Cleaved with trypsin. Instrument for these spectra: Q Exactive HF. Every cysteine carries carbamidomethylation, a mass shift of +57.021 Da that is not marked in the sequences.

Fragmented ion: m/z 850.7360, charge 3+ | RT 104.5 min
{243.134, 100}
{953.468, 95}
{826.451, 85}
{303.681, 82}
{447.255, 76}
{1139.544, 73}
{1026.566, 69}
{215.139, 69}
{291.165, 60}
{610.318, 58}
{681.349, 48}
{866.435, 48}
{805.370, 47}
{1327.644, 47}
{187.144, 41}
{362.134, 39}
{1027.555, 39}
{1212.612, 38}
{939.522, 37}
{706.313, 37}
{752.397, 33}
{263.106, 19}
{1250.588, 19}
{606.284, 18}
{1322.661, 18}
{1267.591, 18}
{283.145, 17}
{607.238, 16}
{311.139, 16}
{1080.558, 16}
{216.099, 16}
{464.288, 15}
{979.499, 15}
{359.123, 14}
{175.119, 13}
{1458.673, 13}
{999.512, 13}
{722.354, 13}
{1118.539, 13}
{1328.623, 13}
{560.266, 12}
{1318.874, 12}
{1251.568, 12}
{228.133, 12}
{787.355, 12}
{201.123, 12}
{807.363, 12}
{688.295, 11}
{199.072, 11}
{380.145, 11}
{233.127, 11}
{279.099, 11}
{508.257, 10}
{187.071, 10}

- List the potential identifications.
  FTNEDVVYDTVQWSNAAYGVGSK (confidence 90%)

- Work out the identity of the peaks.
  {"291.165": "y3", "362.134": "internal-YDT-H2O", "380.145": "internal-YDT", "447.255": "y5", "607.238": "b5", "610.318": "y6", "681.349": "y7", "688.295": "b6-H2O", "752.397": "y8", "787.355": "b7-H2O", "805.370": "b7", "866.435": "y9", "953.468": "y10", "1139.544": "y11", "1250.588": "y12-NH3", "1267.591": "y12"}
Likely co-fragmented peptide: IEMDGESIGSFAFAVK (2+, m/z 850.91): b2 243.134, y4 464.288, y9 939.522, y10 1026.566, y13 1327.644